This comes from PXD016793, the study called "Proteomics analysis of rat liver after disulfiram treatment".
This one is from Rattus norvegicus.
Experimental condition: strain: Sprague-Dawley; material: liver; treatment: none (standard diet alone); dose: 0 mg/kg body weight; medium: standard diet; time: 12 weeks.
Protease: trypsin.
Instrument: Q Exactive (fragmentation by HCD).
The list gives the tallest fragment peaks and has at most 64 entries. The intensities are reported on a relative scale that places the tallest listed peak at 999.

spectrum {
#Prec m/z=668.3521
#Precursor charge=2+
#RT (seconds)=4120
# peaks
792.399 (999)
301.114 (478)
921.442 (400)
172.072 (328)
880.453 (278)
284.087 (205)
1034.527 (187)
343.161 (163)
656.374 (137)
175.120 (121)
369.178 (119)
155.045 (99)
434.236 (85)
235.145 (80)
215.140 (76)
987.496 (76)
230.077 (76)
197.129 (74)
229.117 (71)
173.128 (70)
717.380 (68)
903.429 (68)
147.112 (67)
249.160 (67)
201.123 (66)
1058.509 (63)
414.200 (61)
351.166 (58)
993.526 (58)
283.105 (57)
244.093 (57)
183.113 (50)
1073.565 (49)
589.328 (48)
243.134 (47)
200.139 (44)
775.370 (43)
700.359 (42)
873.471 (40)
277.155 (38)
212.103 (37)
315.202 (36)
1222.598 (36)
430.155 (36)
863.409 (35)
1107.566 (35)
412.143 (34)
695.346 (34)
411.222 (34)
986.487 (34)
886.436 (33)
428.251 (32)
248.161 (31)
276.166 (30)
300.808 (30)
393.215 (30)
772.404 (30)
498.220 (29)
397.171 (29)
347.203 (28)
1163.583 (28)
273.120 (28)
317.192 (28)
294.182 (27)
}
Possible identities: {"LN(+0.98)NIYQNNLTK": "99%"}
Precursor mass error: +5.0 ppm
Explained intensity: 17%
Bond coverage: 8 of 10
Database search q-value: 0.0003
Organism: Rattus norvegicus
Precursor neutral mass: 1334.690 Da
Fragment annotation:
  880.453 y7
  343.161 b3
  229.117 b2
  717.380 y6
  147.112 y1
  201.123 a2
  993.526 y8
  589.328 y5
  700.359 y6-NH3
  1222.598 y10
  863.409 y7-NH3
  1107.566 y9
  248.161 y2